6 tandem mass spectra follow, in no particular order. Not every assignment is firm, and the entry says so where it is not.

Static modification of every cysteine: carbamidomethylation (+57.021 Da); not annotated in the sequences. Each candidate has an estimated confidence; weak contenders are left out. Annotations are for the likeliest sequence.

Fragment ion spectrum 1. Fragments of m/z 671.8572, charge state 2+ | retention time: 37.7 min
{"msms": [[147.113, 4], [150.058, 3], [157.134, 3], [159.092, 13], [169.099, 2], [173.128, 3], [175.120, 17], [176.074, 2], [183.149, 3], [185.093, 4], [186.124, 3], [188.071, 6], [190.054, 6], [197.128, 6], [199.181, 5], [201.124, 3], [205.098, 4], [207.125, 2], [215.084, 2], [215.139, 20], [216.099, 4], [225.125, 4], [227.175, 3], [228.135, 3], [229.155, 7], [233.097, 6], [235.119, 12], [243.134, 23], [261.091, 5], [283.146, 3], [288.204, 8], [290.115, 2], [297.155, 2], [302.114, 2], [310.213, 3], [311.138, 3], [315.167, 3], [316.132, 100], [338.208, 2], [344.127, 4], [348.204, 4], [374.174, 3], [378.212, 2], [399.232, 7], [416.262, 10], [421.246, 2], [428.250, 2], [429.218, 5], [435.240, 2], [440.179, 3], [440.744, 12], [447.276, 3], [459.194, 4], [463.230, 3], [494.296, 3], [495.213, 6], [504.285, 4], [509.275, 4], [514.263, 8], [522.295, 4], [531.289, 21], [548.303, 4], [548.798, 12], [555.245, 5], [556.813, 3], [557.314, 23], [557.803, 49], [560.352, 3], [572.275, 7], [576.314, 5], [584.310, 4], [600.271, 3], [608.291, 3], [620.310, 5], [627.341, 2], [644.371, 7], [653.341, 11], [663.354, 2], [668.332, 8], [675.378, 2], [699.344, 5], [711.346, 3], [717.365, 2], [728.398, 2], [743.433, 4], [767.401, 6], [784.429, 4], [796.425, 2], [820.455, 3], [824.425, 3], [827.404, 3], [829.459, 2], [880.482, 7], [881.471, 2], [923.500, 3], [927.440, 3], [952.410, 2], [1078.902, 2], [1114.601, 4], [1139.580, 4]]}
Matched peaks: y1 (175.12); a2 (201.12); y2 (288.20); internal-PHL (348.20); y3-NH3 (399.23); y3 (416.26); y7++ (440.74); b4 (463.23); y8++ (509.28); y9-H2O++ (548.80); y4 (555.25); y9++ (557.80); internal-PHLVL (560.35); b5 (576.31); parent-NH3++ (663.35); y5 (668.33); b6 (675.38); internal-PHLVLD(al) (699.34); y6 (767.40); y7 (880.48); b8 (927.44); y9 (1114.60)
Peptide matches: {"LDPHLVLDQLR and an aluminium ion in place of three protons (+23.958 Da), position not fixed by the fragments": 0.90}

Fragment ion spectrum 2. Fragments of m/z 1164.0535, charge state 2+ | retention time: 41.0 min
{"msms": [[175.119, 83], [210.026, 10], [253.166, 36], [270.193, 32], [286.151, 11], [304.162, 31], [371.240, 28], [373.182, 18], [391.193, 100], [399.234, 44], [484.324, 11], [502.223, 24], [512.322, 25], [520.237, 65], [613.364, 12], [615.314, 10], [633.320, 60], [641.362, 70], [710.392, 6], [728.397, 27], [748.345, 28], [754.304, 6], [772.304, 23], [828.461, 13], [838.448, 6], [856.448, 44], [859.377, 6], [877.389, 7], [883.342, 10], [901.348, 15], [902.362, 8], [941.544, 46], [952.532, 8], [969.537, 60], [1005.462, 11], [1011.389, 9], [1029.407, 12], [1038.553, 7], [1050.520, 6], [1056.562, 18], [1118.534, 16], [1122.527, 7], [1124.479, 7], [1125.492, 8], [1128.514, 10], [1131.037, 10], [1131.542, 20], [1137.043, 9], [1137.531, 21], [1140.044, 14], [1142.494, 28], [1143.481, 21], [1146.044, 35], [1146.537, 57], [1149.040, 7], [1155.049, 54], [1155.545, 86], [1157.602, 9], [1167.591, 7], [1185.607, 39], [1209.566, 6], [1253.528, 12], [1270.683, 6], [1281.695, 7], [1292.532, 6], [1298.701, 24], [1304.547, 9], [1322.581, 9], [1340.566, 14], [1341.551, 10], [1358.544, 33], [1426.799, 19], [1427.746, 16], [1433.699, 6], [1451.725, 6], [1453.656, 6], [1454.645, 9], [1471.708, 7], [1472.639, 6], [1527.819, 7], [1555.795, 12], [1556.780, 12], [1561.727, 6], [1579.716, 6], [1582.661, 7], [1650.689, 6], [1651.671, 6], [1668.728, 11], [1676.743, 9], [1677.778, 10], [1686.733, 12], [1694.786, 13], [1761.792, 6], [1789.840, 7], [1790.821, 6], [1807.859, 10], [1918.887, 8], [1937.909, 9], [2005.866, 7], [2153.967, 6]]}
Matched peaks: y1 (175.12); b2-NH3 (253.17); b2 (270.19); y2-H2O (286.15); y2 (304.16); a3 (371.24); y3-H2O (373.18); y3 (391.19); b3 (399.23); a4 (484.32); y4-H2O (502.22); b4 (512.32); y4 (520.24); a5 (613.36); y5-H2O (615.31); y5 (633.32); b5 (641.36); b6-H2O (710.39); b6 (728.40); y6-H2O (754.30); y6 (772.30); a7 (828.46); b7-H2O (838.45); b7 (856.45); y7-H2O (883.34); y7 (901.35); a8 (941.54); b8 (969.54); y8-H2O (1011.39); y8 (1029.41); b9-H2O (1038.55); b9 (1056.56); y9-H2O (1124.48); y9-H2O isotope (1125.49); y9 (1142.49); parent-H2O++ (1155.05); parent-NH3++ (1155.55); b10-H2O (1167.59); b10 (1185.61); y10-H2O (1253.53); b11 (1298.70); y11-H2O (1340.57); y11-NH3 (1341.55); y11 (1358.54); y12-H2O (1453.66); y12-NH3 (1454.65); b13 (1555.80); y13-NH3 (1582.66); y14-H2O (1668.73); b14-NH3 (1677.78); y14 (1686.73); b14 (1694.79); b15-H2O (1789.84); b15-NH3 (1790.82); b15 (1807.86); b16-H2O (1918.89)
Peptide matches: {"IRELESQISELQEDLESER plus an aluminium ion in place of three protons (+23.958 Da), site not determined": 0.90}
Protein's organism: Homo sapiens

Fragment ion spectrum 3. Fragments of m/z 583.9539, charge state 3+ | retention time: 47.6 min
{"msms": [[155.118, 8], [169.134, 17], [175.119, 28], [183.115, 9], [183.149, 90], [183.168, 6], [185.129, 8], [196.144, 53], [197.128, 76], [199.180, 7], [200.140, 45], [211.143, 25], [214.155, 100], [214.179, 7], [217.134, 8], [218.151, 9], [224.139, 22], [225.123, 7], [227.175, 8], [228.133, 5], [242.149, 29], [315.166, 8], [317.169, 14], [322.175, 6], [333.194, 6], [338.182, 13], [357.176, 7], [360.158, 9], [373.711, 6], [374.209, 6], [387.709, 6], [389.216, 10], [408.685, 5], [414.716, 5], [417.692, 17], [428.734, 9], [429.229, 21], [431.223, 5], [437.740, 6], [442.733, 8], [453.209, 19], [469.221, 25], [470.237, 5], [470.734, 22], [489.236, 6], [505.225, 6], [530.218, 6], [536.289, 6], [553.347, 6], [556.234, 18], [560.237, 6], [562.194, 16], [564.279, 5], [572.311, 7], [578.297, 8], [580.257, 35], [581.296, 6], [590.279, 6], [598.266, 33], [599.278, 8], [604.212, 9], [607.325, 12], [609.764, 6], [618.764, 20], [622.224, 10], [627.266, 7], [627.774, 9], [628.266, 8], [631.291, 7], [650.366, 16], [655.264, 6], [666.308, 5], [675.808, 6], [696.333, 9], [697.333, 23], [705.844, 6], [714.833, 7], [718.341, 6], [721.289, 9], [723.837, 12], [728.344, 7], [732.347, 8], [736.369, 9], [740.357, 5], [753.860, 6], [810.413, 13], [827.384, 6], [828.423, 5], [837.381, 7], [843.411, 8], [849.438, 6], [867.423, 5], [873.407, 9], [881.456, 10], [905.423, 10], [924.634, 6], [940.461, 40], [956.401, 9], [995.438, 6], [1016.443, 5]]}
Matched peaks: y1 (175.12); a2 (214.16); b2-H2O (224.14); b2-NH3 (225.12); b2 (242.15); b3-NH3 (322.18); y2 (338.18); internal-PIY (374.21); y6-H2O++ (408.69); y6++ (417.69); y7++ (453.21); y3 (469.22); y4-H2O (604.21); y4 (622.22); y5 (721.29); y8-H2O (1016.44)
Peptide matches: {"QLPIYTEAIVEMYR and an aluminium ion in place of three protons (+23.958 Da), position not fixed by the fragments": 0.90}
Protein's organism: Homo sapiens

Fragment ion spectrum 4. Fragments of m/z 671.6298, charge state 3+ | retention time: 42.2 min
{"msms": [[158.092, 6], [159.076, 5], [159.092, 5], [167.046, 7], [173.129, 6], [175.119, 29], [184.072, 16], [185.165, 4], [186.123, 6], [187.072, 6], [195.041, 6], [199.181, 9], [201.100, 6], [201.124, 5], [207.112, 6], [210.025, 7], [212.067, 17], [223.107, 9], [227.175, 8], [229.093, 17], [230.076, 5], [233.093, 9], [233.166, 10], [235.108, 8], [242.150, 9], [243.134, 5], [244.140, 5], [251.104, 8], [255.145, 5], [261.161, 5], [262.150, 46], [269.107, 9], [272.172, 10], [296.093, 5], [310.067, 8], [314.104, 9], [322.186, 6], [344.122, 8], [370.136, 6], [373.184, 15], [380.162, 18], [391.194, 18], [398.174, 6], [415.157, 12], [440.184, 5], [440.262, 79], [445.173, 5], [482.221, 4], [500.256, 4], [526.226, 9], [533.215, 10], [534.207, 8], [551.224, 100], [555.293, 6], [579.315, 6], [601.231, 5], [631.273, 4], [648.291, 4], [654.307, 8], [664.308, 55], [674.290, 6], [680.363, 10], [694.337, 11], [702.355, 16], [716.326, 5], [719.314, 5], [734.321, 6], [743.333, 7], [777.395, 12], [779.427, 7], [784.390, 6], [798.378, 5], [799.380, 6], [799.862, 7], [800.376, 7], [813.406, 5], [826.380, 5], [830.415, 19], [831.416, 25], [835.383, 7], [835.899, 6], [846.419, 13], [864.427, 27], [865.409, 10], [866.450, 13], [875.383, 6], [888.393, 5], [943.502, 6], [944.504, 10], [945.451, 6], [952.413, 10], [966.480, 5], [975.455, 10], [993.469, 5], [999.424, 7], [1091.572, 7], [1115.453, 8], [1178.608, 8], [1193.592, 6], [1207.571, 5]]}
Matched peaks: nothing assigned
Peptide matches: unknown

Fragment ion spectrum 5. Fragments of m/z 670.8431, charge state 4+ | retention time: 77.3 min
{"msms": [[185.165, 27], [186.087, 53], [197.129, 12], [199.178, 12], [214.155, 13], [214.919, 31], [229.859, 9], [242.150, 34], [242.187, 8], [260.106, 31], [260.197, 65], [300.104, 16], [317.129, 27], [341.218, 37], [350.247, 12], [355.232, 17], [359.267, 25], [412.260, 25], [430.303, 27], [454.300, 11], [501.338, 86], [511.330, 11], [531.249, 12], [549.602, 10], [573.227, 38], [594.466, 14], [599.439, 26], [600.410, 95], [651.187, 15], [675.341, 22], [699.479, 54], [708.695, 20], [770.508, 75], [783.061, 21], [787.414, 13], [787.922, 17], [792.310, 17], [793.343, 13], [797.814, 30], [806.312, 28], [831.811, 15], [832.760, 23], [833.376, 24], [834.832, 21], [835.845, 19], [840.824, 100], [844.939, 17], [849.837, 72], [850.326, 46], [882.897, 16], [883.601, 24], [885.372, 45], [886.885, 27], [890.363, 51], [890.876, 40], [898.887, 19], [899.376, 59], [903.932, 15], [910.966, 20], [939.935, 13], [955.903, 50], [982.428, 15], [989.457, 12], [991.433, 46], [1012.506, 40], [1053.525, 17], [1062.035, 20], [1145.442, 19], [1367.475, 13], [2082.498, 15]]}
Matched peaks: b2 (186.09); internal-QI-CO (214.16); internal-QI (242.15); y2-H2O (242.19); internal-MQ (260.11); y2 (260.20); b3-NH3 (300.10); b3 (317.13); internal-QIV (341.22); y7++ (350.25); internal-AAVL (355.23); y3 (359.27); y4 (430.30); y5 (501.34); y6 (600.41); y19+++ (675.34); y7 (699.48); y8 (770.51); b14-NH3++ (797.81); b14++ (806.31); b15-H2O++ (840.82); y16++ (844.94); b15++ (849.84); y9 (883.60); b16-H2O++ (890.36); b16++ (899.38); b17++ (955.90); b18-H2O++ (982.43); b18++ (991.43); y19++ (1012.51); y20-NH3++ (1053.53); y20++ (1062.04); b10 (1145.44)
Peptide matches: {"NAMQIVGFMDHEAESVLAVVAAVLK + a potassium ion in place of a proton (+37.956 Da) (site open)": 0.90}
Protein's organism: Homo sapiens

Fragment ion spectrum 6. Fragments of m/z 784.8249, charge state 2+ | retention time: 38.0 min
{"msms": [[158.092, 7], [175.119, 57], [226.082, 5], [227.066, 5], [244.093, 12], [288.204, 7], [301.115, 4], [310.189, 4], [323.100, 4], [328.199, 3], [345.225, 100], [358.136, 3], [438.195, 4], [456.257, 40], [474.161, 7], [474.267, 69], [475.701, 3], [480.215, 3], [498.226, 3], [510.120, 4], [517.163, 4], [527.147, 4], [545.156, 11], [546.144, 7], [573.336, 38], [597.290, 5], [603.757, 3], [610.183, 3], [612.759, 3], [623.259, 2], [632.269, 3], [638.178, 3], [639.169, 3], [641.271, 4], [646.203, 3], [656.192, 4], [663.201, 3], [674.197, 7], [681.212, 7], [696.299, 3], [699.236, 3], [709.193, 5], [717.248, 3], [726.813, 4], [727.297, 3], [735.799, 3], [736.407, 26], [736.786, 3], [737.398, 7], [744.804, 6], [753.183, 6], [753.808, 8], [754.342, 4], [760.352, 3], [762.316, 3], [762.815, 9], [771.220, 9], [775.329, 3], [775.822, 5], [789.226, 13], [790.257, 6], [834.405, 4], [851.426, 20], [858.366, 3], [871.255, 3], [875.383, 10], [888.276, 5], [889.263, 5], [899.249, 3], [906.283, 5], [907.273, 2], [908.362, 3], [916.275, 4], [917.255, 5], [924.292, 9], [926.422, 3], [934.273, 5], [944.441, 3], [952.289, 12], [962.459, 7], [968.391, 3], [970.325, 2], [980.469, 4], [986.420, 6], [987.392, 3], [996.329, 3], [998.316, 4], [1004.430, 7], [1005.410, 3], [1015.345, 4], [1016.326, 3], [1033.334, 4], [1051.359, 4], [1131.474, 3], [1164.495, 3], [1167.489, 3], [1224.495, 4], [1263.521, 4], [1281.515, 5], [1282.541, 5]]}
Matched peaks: nothing assigned
Peptide matches: no reliable match

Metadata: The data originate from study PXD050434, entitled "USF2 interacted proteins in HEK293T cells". Sample from Homo sapiens. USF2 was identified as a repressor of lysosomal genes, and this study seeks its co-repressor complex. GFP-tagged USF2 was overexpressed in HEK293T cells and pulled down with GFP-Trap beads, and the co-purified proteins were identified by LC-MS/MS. The protein sample was treated with trypsin for digestion. Spectra were recorded on Orbitrap Exploris 240 using HCD fragmentation.